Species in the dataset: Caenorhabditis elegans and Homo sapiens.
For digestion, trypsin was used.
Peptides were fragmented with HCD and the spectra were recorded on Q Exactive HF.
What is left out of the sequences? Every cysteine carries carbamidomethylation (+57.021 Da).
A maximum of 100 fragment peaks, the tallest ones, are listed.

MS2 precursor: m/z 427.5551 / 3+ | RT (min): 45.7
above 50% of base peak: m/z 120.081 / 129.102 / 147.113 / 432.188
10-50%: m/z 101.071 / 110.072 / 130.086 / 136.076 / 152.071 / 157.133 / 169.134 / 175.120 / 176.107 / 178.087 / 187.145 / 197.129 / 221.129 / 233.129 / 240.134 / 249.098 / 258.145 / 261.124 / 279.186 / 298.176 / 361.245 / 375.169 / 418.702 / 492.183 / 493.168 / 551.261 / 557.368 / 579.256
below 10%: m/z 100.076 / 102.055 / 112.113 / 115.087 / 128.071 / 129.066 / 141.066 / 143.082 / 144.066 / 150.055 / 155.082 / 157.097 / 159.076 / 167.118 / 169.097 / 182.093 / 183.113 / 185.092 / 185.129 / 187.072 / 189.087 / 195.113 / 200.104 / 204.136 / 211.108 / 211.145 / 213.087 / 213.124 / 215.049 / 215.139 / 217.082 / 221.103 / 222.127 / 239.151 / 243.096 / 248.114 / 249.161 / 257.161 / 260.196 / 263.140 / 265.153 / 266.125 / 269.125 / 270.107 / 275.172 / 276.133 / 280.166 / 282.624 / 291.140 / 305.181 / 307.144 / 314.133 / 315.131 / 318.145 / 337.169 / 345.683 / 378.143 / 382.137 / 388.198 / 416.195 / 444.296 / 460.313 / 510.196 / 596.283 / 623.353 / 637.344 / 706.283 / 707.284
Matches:
1. QHEDVDPVTIK | 0.99
Formula: C55H89N15O20
Precursor mass error: +2.1 ppm
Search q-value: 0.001
Protein: arginine kinase (argk-1, O45518)
Protein's organism: Caenorhabditis elegans
Neutral mass: 1279.643 Da
Stretches of unproven order: Q1-H2, E3-D4, V5-D6
Peak identities:
- a1, 101.071
- immonium E, 102.055
- immonium H, 110.072
- y1-18, 129.102
- y1-17, 130.086
- y1, 147.113
- b2-18, 248.114
- b2-17, 249.098
- y2, 260.196
- b2, 266.125
- y5(2+), 279.186
- internal PVT-18, 280.166
- internal PVT, 298.176
- y3, 361.245
- b3-17, 378.143
- internal HED, 382.137
- y4, 460.313
- b4-18, 492.183
- b4-17, 493.168
- b4, 510.196
- y5, 557.368
- b6-18, 706.283